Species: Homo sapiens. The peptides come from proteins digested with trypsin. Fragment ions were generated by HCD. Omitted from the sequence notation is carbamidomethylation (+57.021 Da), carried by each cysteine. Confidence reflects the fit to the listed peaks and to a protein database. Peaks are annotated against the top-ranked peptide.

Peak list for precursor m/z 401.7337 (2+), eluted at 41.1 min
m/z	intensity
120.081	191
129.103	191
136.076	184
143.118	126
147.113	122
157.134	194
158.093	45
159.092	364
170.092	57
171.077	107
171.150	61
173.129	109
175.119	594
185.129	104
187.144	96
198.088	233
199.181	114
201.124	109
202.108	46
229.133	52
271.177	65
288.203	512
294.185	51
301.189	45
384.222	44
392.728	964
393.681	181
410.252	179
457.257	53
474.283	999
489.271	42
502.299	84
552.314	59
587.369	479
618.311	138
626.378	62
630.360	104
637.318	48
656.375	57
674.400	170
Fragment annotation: y3+ 474.283, precursor-H2O++ 392.728, y1+ 175.119, y2+ 288.203, y4+ 587.369, imm. W 159.092, b2-H2O+ 198.088, y5+ 674.400, int(SL-CO) 173.129, int(SL) 201.124, y2-NH3+ 271.177, y3-NH3+ 457.257, y4++ 294.185, a3+ 301.189, y1-NH3+ 158.093
Plausible peptides:
1. QSLWIR | 0.70
2. QSIWIR | 0.30
Mass alone cannot separate the I and L versions.
Precursor neutral mass: 801.453 Da